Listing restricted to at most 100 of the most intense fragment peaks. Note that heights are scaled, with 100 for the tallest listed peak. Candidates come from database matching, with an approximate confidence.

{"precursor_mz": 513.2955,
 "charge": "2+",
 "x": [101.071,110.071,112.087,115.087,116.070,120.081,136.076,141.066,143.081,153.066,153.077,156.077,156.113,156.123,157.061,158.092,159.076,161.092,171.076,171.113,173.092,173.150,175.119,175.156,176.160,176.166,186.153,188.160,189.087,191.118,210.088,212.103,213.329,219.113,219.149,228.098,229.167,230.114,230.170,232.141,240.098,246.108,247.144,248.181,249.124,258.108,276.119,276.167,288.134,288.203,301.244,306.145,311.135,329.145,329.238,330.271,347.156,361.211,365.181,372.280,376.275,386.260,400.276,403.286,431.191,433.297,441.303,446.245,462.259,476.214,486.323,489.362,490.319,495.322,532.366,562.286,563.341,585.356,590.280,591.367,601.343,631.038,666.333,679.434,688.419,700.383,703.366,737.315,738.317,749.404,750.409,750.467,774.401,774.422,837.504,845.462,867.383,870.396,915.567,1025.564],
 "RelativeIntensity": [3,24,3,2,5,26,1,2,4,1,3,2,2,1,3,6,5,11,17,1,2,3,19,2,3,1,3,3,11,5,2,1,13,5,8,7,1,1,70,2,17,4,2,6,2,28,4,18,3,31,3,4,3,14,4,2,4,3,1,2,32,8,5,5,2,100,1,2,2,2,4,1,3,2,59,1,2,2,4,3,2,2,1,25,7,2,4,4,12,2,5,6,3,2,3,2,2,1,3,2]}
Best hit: TSSAFVGK[TMT6plex]
Estimated confidence: high
Mods: a TMT 6/10/11-plex tag on K8
Molecular formula: C43[13C]4H77N10[15N]O14
Monoisotopic mass: 1024.5756 Da
Matched intensity: 60%
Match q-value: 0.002
Source protein: 26S proteasome non-ATPase regulatory subunit 1 (PSMD1, Q99460)
Position in protein: 303-310
Organism: Homo sapiens
Measured neutral mass: 1024.576 Da
Stretches of unproven order: T1-S2
Interpreted peaks:
| m/z | ion |
|---|---|
| 120.081 | imm. F |
| 141.066 | int(SA-H2O) |
| 159.076 | int(SA) |
| 161.092 | a2 |
| 171.076 | b2-H2O |
| 189.087 | b2 |
| 191.118 | int(AF-CO) |
| 219.113 | int(AF) |
| 219.149 | int(FV-CO) |
| 228.098 | int(SSA-H2O) |
| 230.170 | cleaved tag |
| 246.108 | int(SSA) |
| 247.144 | int(FV) |
| 258.108 | b3-H2O |
| 276.119 | b3 |
| 288.134 | int(SAF-H2O) |
| 306.145 | int(SAF) |
| 329.145 | b4-H2O |
| 347.156 | b4 |
| 376.275 | y1 |
| 433.297 | y2 |
| 476.214 | b5-H2O |
| 532.366 | y3 |
| 679.434 | y4 |
| 750.467 | y5 |
| 837.504 | y6 |

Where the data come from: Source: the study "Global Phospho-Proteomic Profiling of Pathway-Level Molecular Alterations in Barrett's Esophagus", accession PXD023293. The sample was prepared from Homo sapiens. The sample: material: esophageal biopsy; multiplexed: Barrett's esophagus, paired adjacent normal and non-Barrett's control biopsies. Proteins were proteolysed with trypsin. The peptides were measured on Q Exactive HF-X. Fragment peaks have been charge-reduced to 1+ wherever their charge could be determined.